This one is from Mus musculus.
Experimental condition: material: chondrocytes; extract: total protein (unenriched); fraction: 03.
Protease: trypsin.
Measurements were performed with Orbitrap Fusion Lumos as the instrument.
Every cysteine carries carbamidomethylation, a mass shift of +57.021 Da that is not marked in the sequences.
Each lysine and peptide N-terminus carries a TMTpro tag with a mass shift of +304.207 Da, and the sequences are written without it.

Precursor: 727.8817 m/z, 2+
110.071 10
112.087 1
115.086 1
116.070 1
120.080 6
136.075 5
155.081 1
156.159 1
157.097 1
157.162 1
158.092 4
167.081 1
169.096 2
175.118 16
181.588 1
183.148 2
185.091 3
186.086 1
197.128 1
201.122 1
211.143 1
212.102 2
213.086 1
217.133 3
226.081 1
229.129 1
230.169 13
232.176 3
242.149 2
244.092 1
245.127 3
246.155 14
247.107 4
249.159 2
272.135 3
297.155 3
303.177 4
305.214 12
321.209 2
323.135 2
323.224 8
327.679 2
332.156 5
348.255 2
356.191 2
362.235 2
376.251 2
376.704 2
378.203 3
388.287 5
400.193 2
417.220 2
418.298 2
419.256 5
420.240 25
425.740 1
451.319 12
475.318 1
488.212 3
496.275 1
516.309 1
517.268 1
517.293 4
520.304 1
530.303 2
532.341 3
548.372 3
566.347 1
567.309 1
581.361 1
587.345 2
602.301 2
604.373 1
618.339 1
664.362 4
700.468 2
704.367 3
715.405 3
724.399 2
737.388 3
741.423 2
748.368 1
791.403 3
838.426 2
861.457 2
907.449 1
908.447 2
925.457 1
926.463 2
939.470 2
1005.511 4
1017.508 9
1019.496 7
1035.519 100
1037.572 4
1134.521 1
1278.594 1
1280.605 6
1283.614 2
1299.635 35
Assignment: DPFSSSLQNR (prob. 0.99)
Modified residues: only the fixed ones
Calculated mass: 1453.7486 Da
Error: +0.2 ppm
Explained intensity: 47%
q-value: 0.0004
Order taken from the database: Q8-N9
Peak annotations: immonium R-NH3 = 112.087, immonium F = 120.080, y1-NH3 = 158.092, y1 = 175.118, int(SL) = 201.122, int(PF-CO) = 217.133, int(LQ) = 242.149, int(PF) = 245.127, y2-NH3 = 272.135, intact tag = 305.214, int(LQN) = 356.191, y3-NH3 = 400.193, y3 = 417.220, b1 = 420.240, b2 = 517.293, y4 = 530.303, b3 = 664.362, y6 = 704.367, y7 = 791.403, b5 = 838.426, b6-H2O = 907.449, b6 = 925.457, b6+i = 926.463, y9-H2O = 1017.508, y9 = 1035.519